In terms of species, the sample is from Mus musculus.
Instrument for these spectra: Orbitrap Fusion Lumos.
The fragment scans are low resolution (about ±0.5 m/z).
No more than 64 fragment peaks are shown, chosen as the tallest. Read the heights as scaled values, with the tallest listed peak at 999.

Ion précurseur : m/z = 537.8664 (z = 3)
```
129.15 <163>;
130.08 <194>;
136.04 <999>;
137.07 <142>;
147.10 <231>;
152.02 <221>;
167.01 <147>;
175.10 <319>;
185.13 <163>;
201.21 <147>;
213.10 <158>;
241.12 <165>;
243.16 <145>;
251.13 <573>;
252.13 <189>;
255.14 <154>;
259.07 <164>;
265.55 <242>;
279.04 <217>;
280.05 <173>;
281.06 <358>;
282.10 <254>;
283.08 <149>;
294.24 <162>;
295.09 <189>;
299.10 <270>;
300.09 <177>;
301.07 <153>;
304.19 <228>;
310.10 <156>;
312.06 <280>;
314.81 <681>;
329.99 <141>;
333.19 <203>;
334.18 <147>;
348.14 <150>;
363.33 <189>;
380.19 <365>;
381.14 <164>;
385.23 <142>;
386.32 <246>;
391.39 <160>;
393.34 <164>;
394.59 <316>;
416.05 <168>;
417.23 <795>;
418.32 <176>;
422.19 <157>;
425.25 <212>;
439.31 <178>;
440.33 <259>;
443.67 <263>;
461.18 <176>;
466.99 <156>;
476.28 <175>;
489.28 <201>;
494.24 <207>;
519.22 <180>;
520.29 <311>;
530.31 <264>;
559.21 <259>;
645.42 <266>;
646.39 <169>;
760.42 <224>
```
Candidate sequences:
1. S[Phospho]RS[Phospho]PS[Phospho]PDDILER | near certain
Formula: C56H97N18O31P3; Bond coverage: 6 of 11; Taxon: Mus musculus; Measured neutral mass: 1610.577 Da
Explained peaks:
```
129.15 <163> <unknown>;
130.08 <194> <unknown>;
136.04 <999> <unknown>;
137.07 <142> <unknown>;
147.10 <231> <unknown>;
152.02 <221> <unknown>;
167.01 <147> <unknown>;
175.10 <319> <y1>;
185.13 <163> <unknown>;
201.21 <147> <unknown>;
213.10 <158> <unknown>;
241.12 <165> <unknown>;
243.16 <145> <unknown>;
251.13 <573> <unknown>;
252.13 <189> <unknown>;
255.14 <154> <unknown>;
259.07 <164> <unknown>;
265.55 <242> <unknown>;
279.04 <217> <unknown>;
280.05 <173> <unknown>;
281.06 <358> <unknown>;
282.10 <254> <unknown>;
283.08 <149> <unknown>;
294.24 <162> <unknown>;
295.09 <189> <unknown>;
299.10 <270> <unknown>;
300.09 <177> <unknown>;
301.07 <153> <unknown>;
304.19 <228> <y2>;
310.10 <156> <unknown>;
312.06 <280> <unknown>;
314.81 <681> <unknown>;
329.99 <141> <unknown>;
333.19 <203> <unknown>;
334.18 <147> <unknown>;
348.14 <150> <unknown>;
363.33 <189> <unknown>;
380.19 <365> <unknown>;
381.14 <164> <unknown>;
385.23 <142> <unknown>;
386.32 <246> <unknown>;
391.39 <160> <unknown>;
393.34 <164> <unknown>;
394.59 <316> <unknown>;
416.05 <168> <unknown>;
417.23 <795> <y3>;
418.32 <176> <y3 isotope>;
422.19 <157> <unknown>;
425.25 <212> <unknown>;
439.31 <178> <unknown>;
440.33 <259> <unknown>;
443.67 <263> <unknown>;
461.18 <176> <unknown>;
466.99 <156> <unknown>;
476.28 <175> <unknown>;
489.28 <201> <unknown>;
494.24 <207> <unknown>;
519.22 <180> <unknown>;
520.29 <311> <unknown>;
530.31 <264> <y4>;
559.21 <259> <unknown>;
645.42 <266> <y5>;
646.39 <169> <unknown>;
760.42 <224> <y6>
```